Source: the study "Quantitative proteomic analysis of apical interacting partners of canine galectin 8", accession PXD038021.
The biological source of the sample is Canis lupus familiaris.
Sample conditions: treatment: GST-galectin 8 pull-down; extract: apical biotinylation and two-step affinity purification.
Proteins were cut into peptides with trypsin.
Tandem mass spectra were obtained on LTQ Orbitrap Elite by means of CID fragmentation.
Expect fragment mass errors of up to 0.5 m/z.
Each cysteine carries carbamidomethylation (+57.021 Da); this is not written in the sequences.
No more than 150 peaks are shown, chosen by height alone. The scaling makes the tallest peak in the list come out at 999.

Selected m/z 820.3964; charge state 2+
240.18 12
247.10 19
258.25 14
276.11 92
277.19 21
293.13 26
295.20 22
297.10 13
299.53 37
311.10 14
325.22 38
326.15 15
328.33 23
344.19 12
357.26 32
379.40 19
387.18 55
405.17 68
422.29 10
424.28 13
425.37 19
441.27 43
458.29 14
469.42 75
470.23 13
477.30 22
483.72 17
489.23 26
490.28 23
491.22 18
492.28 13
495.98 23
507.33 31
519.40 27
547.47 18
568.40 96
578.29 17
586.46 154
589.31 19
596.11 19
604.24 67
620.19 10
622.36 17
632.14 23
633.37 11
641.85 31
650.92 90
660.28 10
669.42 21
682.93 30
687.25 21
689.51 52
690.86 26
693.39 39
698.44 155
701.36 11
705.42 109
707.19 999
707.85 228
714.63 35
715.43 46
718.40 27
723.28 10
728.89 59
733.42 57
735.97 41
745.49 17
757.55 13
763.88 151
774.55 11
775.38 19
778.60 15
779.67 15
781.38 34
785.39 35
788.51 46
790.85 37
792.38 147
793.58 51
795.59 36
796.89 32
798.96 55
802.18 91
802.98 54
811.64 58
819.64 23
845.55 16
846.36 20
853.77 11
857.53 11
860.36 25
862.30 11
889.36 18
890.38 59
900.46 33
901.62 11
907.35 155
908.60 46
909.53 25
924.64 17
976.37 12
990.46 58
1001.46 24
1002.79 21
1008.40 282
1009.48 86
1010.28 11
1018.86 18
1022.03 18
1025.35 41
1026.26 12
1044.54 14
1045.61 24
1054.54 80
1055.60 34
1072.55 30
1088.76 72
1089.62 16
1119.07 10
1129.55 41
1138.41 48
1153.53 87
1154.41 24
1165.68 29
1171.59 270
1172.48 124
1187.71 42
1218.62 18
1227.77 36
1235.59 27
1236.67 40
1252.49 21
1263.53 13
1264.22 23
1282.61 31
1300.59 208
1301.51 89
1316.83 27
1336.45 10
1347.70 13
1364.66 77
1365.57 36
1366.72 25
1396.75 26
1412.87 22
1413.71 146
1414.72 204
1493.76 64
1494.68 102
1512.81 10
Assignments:
276.11: y2
405.17: y3
441.27: a4
469.42: b4
470.23: b4 iso1
568.40: y4
586.46: y9 2+
650.92: y10 2+
698.44: y11-H2O 2+
705.42: y5
707.19: y11 2+
715.43: b6-H2O
733.42: b6
763.88: y12 2+
792.38: y6
890.38: y7-NH3
907.35: y7
990.46: y8-H2O
1008.40: y8
1009.48: y8 iso1
1054.54: b9-H2O
1055.60: b9-H2O iso1
1072.55: b9
1153.53: y9-H2O
1154.41: y9-H2O iso1
1171.59: y9
1172.48: y9 iso1
1235.59: b10
1282.61: y10-H2O
1300.59: y10
1301.51: y10 iso1
1364.66: b11
1365.57: b11 iso1
1413.71: y11
1493.76: b12
Proposed peptides:
  LLLEYTDSHYEEK: 0.99
PTMs: none
Molecular formula: C74H110N16O26
Monoisotopic mass: 1638.7777 Da
Observed mass: 1638.778 Da